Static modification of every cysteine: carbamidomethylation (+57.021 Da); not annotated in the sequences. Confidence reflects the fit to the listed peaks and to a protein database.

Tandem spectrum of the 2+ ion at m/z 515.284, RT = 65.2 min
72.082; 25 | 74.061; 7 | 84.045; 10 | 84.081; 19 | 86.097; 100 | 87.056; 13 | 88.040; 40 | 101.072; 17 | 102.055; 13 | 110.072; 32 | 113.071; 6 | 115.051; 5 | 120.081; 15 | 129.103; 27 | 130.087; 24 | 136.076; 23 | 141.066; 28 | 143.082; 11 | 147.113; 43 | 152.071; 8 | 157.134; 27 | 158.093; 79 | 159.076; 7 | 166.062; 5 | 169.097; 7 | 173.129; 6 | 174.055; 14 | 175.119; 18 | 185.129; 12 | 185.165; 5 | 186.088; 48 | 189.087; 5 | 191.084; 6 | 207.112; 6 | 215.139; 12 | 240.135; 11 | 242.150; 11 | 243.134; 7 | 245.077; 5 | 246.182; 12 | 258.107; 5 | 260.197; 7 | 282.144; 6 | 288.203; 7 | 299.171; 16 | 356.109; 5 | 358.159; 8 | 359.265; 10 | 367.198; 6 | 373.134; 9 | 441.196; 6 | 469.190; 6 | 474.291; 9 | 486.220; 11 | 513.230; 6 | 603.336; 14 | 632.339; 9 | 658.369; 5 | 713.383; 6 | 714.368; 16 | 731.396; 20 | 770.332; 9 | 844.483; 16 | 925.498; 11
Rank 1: NALQEDLVK
Est. probability: 0.99
Matched intensity: 68%; Backbone bonds with an ion: 7 of 8
What each peak is: 86.097: L/I immonium | 158.093: a2 | 186.088: b2 | 147.113: y1 | 88.040: D immonium | 129.103: y1-H2O | 157.134: internal AL-CO | 72.082: V immonium | 130.087: y1-NH3 | 731.396: y6 | 84.081: K-NH3 immonium | 101.072: Q immonium | 844.483: y7 | 714.368: y6-NH3 | 299.171: b3 | 603.336: y5 | 102.055: E immonium | 87.056: a1 | 185.129: internal AL | 246.182: y2 | 242.150: internal LQ | 486.220: internal LQED | 84.045: E-H2O immonium | 359.265: y3 | 474.291: y4 | 373.134: internal QED | 358.159: internal EDL | 713.383: y6-H2O | 282.144: b3-NH3 | 245.077: internal ED | 258.107: internal QE

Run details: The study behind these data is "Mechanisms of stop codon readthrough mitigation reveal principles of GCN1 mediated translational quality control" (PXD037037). Species in the dataset: Caenorhabditis elegans and Homo sapiens. The digesting enzyme was trypsin. Measured on Q Exactive HF (HCD).